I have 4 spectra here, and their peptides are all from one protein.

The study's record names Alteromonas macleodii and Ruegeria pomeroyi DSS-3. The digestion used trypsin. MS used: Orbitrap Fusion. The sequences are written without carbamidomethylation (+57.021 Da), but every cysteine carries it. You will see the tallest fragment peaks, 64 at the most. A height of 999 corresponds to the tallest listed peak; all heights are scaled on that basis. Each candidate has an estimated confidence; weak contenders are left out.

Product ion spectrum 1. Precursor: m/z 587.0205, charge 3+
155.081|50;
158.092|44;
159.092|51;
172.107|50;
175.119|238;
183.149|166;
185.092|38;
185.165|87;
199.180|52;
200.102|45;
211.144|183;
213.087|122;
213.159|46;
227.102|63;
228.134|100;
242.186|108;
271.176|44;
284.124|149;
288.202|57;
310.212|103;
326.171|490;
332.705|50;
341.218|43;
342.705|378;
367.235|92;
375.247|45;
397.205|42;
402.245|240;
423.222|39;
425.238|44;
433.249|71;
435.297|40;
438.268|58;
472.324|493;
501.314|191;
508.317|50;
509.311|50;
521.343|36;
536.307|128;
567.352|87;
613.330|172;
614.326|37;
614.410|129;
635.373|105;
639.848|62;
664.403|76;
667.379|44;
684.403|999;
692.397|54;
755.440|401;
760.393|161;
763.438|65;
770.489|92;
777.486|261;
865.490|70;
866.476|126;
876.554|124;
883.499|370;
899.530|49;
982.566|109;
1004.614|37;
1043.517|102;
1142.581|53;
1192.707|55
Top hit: LKPLDPLVQAPDALLR (confidence 99%)
What each peak is:
m/z 158.092: y1-NH3
m/z 172.107: internal-QA-CO
m/z 175.119: y1
m/z 183.149: internal-PL-CO
m/z 185.092: internal-DP-CO
m/z 185.165: internal-LV-CO
m/z 200.102: internal-QA
m/z 211.144: internal-PL
m/z 213.087: internal-DP
m/z 213.159: internal-LV
m/z 228.134: internal-VQ
m/z 242.186: b2
m/z 271.176: y2-NH3
m/z 284.124: internal-APD
m/z 288.202: y2
m/z 310.212: internal-PLV
m/z 326.171: internal-PLD
m/z 332.705: b6 2+
m/z 341.218: internal-LVQ
m/z 342.705: y6 2+
m/z 397.205: internal-PDAL
m/z 423.222: internal-PLDP
m/z 425.238: internal-DPLV
m/z 433.249: y8-H2O 2+
m/z 435.297: b4-NH3
m/z 438.268: internal-PLVQ
m/z 472.324: y4
m/z 509.311: internal-PLVQA
m/z 536.307: internal-PLDPL
m/z 567.352: b5
m/z 635.373: internal-PLDPLV
m/z 664.403: b6
m/z 667.379: y6-NH3
m/z 684.403: y6
m/z 755.440: y7
m/z 777.486: b7
m/z 865.490: y8-H2O
m/z 866.476: y8-NH3
m/z 876.554: b8
m/z 883.499: y8
m/z 982.566: y9
m/z 1004.614: b9
m/z 1192.707: y11
Looks chimeric with: LRDIDFPEGVLVGAVR (3+), giving y4 402.245, y5 501.314, b5 613.330, b6 760.393, y8 770.489, y9 899.530, b9 1043.517, b10 1142.581

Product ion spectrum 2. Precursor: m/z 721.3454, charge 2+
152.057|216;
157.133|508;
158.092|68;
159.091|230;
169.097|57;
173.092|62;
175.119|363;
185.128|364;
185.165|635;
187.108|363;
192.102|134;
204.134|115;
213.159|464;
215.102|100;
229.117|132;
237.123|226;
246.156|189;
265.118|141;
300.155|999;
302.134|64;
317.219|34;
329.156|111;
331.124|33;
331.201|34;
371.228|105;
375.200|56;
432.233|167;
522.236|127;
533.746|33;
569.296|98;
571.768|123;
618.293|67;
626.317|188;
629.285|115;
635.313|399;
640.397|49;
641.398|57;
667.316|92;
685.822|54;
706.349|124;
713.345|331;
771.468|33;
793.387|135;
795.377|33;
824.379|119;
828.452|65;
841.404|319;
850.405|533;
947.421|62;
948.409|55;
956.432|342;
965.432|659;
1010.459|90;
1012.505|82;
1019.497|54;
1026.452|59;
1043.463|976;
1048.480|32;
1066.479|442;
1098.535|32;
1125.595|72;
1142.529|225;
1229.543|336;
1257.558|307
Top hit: ALDVSDQSGHWAR (confidence 99%)
What each peak is:
m/z 157.133: a2
m/z 158.092: y1-NH3
m/z 159.091: W immonium
m/z 169.097: internal-VS-H2O
m/z 175.119: y1
m/z 185.128: b2
m/z 187.108: internal-VS
m/z 215.102: internal-DV
m/z 229.117: internal-LD
m/z 246.156: y2
m/z 300.155: b3
m/z 302.134: internal-DVS
m/z 331.124: internal-SDQ
m/z 432.233: y3
m/z 522.236: y9 2+
m/z 569.296: y4
m/z 571.768: y10 2+
m/z 626.317: y5
m/z 629.285: y11 2+
m/z 685.822: y12 2+
m/z 713.345: y6
m/z 824.379: y7-NH3
m/z 841.404: y7
m/z 956.432: y8
m/z 1010.459: b10
m/z 1026.452: y9-NH3
m/z 1043.463: y9
m/z 1142.529: y10
m/z 1257.558: y11

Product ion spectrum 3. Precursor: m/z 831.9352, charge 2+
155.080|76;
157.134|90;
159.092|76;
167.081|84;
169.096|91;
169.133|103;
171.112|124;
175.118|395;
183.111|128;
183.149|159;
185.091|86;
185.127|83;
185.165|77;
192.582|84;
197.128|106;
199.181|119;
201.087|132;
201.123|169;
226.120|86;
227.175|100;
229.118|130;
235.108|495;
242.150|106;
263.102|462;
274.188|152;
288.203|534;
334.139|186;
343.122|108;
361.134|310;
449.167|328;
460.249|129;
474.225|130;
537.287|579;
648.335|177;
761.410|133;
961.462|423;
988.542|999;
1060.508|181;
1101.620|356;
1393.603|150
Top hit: DFADLLGGLLSTGEVR (confidence 99%)
What each peak is:
m/z 171.112: internal-LG
m/z 175.118: y1
m/z 183.111: internal-LS-H2O
m/z 199.181: internal-LL-CO
m/z 201.123: internal-LS
m/z 227.175: internal-LL
m/z 229.118: internal-DL
m/z 235.108: a2
m/z 263.102: b2
m/z 274.188: y2
m/z 334.139: b3
m/z 449.167: b4
m/z 460.249: y4
m/z 648.335: y6
m/z 761.410: y7
m/z 988.542: y10
m/z 1101.620: y11

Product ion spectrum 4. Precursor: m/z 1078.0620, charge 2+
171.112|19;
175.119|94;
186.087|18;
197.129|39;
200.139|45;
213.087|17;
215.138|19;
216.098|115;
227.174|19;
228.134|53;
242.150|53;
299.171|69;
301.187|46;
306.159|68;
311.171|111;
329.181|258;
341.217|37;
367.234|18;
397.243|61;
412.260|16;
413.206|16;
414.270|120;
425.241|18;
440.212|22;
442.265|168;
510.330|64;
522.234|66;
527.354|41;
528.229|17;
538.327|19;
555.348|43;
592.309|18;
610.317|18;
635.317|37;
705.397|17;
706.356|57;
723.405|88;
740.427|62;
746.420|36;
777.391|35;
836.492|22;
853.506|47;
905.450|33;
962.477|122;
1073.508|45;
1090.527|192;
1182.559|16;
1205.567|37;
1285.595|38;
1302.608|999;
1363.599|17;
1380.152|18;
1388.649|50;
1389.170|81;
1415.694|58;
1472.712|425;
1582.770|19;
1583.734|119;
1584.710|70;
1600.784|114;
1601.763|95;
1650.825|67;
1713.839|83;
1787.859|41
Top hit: LTNLLQGLPDQGGAAALSEMR (confidence 99%)
What each peak is:
m/z 171.112: internal-GL
m/z 175.119: y1
m/z 186.087: internal-QG
m/z 197.129: b2-H2O
m/z 200.139: internal-NL-CO
m/z 213.087: internal-PD
m/z 215.138: b2
m/z 216.098: internal-TN
m/z 227.174: internal-LL
m/z 228.134: internal-NL
m/z 242.150: internal-LQ
m/z 299.171: internal-LQG
m/z 301.187: a3
m/z 306.159: y2
m/z 311.171: b3-H2O
m/z 329.181: b3
m/z 341.217: internal-NLL
m/z 414.270: a4
m/z 425.241: b4-NH3
m/z 442.265: b4
m/z 522.234: y4
m/z 527.354: a5
m/z 538.327: b5-NH3
m/z 555.348: b5
m/z 635.317: y5
m/z 706.356: y6
m/z 723.405: b7-NH3
m/z 740.427: b7
m/z 777.391: y7
m/z 836.492: b8-NH3
m/z 853.506: b8
m/z 905.450: y9
m/z 962.477: y10
m/z 1073.508: y11-NH3
m/z 1090.527: y11
m/z 1302.608: y13
m/z 1415.694: y14
m/z 1472.712: y15
m/z 1582.770: y16-H2O
m/z 1583.734: y16-NH3
m/z 1600.784: y16

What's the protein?
PD-(D/E)XK endonuclease-like domain-containing protein (SPO3872, Q5LLQ0, Ruegeria pomeroyi).

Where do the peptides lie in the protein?
ALDVSDQSGHWAR (144-156), DFADLLGGLLSTGEVR (535-550), LTNLLQGLPDQGGAAALSEMR (650-670), LKPLDPLVQAPDALLR (731-746).

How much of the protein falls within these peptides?
The covered part amounts to 66 of 975 residues (7%).